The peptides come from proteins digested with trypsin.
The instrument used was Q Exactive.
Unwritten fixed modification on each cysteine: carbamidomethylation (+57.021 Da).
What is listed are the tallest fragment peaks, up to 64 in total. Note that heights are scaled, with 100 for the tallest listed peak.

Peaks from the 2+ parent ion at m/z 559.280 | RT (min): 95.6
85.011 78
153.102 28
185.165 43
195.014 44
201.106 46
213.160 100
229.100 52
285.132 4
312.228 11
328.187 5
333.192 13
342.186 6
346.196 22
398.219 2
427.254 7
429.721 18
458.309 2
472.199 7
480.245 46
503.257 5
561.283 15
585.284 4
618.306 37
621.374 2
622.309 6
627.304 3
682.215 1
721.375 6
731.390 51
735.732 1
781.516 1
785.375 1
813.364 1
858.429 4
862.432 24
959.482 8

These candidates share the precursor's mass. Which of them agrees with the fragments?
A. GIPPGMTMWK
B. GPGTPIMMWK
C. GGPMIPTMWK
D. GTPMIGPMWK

D, peptide GTPMIGPMWK.

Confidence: confident
Fragment annotation: {"y2": 333.192, "PMI internal": 342.186, "GPMW internal": 472.199, "y8++": 480.245, "y4": 561.283, "y5": 618.306, "y6": 731.390, "b8": 785.375, "y7": 862.432, "y8": 959.482}